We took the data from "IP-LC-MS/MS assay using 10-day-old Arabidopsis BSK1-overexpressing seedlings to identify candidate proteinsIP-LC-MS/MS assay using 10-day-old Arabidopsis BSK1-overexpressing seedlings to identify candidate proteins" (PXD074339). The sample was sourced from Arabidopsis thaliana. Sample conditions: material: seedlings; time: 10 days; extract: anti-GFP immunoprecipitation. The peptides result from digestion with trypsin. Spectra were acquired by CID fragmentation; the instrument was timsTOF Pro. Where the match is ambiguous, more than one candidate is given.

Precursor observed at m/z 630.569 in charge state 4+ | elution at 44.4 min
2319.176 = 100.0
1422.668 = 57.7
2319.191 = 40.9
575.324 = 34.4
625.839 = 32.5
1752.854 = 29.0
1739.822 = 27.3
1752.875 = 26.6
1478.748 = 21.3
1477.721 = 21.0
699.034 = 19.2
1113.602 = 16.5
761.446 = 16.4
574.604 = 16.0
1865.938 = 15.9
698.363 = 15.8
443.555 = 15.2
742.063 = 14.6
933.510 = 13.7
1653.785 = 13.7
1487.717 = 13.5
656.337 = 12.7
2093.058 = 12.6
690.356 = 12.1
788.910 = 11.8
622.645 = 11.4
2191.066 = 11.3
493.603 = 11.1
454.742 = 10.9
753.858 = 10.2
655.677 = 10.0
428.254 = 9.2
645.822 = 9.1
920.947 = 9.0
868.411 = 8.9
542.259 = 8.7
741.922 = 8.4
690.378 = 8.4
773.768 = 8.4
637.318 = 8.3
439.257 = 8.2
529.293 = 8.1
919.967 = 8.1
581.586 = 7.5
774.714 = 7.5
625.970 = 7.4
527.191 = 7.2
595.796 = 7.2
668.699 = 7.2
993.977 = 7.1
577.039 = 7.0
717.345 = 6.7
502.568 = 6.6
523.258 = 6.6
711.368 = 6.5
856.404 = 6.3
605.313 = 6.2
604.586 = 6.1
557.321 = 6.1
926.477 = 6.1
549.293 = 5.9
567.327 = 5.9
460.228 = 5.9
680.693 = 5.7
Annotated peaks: y10 = 1113.602 | y11 2+ = 625.839 | y12 2+ = 690.356 | y13 = 1478.748 | y13 3+ = 493.603 | y15 = 1752.854 | y16 = 1865.938 | y16 3+ = 622.645 | y17 3+ = 655.677 | y19 = 2093.058 | y19 3+ = 698.363 | y21 = 2319.176 | y15-NH3 2+ = 868.411
What it could be:
1) SIPEGAVIC(cam)NVEHHVGDRGVFAR (0.90)
Modifications: carbamidomethylation on C9 | Theoretical neutral mass: 2518.2499 Da | Share of listed intensity explained: 32% | Cleavages seen: 9 of 22 | Species: Arabidopsis thaliana | Observed mass: 2518.247 Da | Residues whose order the peaks leave open: S1-I2, P3-E4, G5-A6, C9-N10, H14-R23